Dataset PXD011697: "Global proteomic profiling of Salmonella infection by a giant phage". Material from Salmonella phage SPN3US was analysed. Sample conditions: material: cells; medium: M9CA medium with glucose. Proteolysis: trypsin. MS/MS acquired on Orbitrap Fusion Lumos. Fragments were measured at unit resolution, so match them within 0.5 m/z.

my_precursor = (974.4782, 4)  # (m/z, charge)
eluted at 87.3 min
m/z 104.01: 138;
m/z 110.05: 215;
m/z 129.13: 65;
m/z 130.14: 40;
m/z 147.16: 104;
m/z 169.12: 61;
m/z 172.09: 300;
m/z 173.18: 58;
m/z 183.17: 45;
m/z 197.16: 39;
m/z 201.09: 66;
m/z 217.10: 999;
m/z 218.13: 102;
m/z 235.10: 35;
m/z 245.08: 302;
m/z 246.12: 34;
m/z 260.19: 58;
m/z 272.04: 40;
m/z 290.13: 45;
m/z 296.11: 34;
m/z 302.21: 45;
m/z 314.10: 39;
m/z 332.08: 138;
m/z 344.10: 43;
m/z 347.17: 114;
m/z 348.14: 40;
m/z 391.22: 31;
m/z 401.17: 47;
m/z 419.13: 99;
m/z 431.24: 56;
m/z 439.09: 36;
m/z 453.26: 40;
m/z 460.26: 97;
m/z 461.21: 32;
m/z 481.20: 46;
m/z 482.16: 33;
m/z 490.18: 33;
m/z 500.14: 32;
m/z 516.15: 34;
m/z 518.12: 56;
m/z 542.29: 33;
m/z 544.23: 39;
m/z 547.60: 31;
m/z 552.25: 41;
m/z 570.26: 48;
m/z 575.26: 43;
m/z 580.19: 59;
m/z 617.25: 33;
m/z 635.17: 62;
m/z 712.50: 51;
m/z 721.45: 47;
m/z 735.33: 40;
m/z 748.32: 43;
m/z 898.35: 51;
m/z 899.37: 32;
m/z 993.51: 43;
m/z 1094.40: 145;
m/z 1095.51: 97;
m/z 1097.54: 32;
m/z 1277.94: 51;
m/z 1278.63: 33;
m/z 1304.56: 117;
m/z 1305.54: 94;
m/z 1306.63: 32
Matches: {"MLSSDEVVNATGHPVGGVC[Carbamidomethyl]PFGLEHPLPVYC[Carbamidomethyl]DISLK": "90%"}
Chemical formula: C172H268N44O53S3; Mass error: +1.2 ppm; Explained intensity: 62%
What each peak is:
ion	m/z
Imm-M	104.01
Imm-H	110.05
y1-18	129.13
y1	147.16
a2	217.10
b2	245.08
y2	260.19
b3-18	314.10
b3	332.08
y3	347.17
b4-18	401.17
b4	419.13
y4	460.26
y4 isotope	461.21
b5-18	516.15
y5	575.26
a6	635.17
y12(2+)	721.45
y6	735.33
y7	898.35
y7 isotope	899.37
y9	1094.40
y9 isotope	1095.51
y11	1304.56
y11 isotope	1305.54